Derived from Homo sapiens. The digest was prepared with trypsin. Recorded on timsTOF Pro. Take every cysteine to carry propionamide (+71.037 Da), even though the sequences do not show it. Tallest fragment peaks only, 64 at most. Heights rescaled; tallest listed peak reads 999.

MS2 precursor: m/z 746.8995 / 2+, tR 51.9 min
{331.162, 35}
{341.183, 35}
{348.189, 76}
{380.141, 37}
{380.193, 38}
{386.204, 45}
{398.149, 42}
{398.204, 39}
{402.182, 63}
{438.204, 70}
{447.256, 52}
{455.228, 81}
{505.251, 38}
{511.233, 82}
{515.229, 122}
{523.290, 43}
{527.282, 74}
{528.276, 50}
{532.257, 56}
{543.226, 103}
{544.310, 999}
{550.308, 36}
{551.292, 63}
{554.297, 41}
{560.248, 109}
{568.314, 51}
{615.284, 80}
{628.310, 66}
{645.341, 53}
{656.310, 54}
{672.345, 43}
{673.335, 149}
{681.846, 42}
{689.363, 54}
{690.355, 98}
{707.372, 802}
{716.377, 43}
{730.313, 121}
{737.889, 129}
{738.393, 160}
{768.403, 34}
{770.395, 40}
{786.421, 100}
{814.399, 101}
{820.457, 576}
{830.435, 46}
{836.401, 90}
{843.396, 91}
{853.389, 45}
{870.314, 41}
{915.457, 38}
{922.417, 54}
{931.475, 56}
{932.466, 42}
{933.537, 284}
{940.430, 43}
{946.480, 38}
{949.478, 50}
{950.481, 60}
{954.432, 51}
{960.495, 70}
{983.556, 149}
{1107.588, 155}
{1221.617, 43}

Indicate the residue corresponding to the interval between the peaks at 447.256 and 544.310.
A gap of 97.054 fits proline (P), residue mass 97.053.

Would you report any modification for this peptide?
The answer is no.

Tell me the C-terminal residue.
K, that is, lysine.

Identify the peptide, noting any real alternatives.
IGTNCIIYPVNSK
Confidence: 0.99

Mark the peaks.
331.162 -> y3-NH3 | 348.189 -> y3 | 386.204 -> b4 | 398.204 -> PVNS internal | 402.182 -> NCI internal | 447.256 -> y4 | 527.282 -> y5-NH3 | 532.257 -> a5 | 543.226 -> b5-NH3 | 544.310 -> y5 | 554.297 -> y9 2+ | 560.248 -> b5 | 645.341 -> a6 | 656.310 -> b6-NH3 | 673.335 -> b6 | 681.846 -> y12-NH3 2+ | 689.363 -> y6-H2O | 690.355 -> y12 2+ | 707.372 -> y6 | 737.889 -> p-H2O 2+ | 738.393 -> p-H2O 2+ M+1 | 768.403 -> b7-H2O | 786.421 -> b7 | 820.457 -> y7 | 931.475 -> b8-H2O | 932.466 -> b8-NH3 | 933.537 -> y8 | 949.478 -> b8 | 950.481 -> b8 M+1 | 1107.588 -> y9 | 1221.617 -> y10

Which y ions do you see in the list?
y3, y4, y5, y6, y7, y8, y9, y10 and y12.

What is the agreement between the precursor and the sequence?
Computed m/z 746.8951, giving +6.0 ppm error.